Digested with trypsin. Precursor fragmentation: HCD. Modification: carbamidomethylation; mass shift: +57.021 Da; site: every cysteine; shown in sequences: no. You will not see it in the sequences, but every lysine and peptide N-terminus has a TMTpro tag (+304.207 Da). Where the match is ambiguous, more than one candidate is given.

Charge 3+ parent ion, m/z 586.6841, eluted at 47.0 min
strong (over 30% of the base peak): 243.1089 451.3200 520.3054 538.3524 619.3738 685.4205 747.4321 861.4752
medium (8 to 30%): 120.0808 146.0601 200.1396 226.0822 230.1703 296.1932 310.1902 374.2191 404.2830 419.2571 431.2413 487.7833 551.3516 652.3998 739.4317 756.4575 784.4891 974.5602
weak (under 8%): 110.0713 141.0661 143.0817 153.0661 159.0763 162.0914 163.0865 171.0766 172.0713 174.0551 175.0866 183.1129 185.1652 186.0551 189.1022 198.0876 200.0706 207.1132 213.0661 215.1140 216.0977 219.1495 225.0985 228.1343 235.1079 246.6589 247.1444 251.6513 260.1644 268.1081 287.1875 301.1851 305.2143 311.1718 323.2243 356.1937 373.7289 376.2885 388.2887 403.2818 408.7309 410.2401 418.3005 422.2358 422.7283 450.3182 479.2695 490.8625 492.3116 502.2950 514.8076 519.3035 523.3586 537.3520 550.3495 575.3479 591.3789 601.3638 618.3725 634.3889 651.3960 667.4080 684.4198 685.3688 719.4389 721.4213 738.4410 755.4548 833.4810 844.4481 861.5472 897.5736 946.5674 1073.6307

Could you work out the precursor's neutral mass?
Computed: 1757.030 Da. Method: (m/z − 1.00728) × 3.

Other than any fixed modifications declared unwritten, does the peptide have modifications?
No modifications to list.

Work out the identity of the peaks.
685.4205: y3+; 619.3738: b3+; 861.4752: b5+; 520.3054: b2+; 538.3524: y2+; 747.4321: b4+; 451.3200: y1+; 243.1089: int. QN; 120.0808: imm(F); 784.4891: y4+; 974.5602: b6+; 200.1396: int. VQ-CO; 419.2571: b1+; 601.3638: b3-H2O+; 591.3789: a3+; 305.2143: cleaved tag; 502.2950: b2-H2O+; 215.1140: int. QN-CO; 667.4080: y3-H2O+; 228.1343: int. VQ; 833.4810: a5+; 219.1495: int. VF-CO; 207.1132: int. FS-CO; 356.1937: int. QNL; 844.4481: b5-NH3+; 492.3116: a2+; 946.5674: a6+; 235.1079: int. FS; 1073.6307: b7+; 247.1444: int. VF; 719.4389: a4+; 897.5736: y5+

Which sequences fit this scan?
NTVQNLVFSK
Assignment confidence: 0.99

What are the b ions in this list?
b1, b2, b3, b4, b5, b6 and b7.

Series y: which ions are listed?
y1, y2, y3, y4 and y5.

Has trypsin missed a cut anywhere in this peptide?
Missed sites: 0.

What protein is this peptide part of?
Biotin--protein ligase (Hlcs, Q920N2), residues 264 to 273.